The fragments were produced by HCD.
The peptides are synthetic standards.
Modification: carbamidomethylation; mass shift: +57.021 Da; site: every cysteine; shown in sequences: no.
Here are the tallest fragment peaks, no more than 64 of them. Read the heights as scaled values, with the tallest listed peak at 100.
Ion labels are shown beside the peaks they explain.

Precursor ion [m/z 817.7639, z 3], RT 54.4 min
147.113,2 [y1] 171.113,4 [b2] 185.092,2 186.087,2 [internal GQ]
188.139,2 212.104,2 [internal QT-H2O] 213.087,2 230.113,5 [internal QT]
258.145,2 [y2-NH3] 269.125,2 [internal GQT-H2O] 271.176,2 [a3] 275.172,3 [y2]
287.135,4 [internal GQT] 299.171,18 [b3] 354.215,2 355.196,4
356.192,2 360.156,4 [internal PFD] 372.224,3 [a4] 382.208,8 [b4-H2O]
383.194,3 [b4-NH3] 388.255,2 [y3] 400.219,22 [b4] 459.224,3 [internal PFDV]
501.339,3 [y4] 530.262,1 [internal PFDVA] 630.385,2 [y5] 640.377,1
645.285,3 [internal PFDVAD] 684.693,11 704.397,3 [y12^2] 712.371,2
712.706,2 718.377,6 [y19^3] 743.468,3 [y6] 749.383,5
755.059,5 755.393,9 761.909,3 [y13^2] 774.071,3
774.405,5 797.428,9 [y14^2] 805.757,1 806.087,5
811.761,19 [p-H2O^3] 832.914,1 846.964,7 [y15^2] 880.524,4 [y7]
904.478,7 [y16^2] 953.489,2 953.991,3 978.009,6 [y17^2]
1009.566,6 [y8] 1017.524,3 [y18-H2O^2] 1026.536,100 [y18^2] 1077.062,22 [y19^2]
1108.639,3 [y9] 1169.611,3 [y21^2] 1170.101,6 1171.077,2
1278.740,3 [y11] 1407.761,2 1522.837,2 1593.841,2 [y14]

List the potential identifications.
LGQTPFDVADEGLVEHLELLQK - near certain, 99%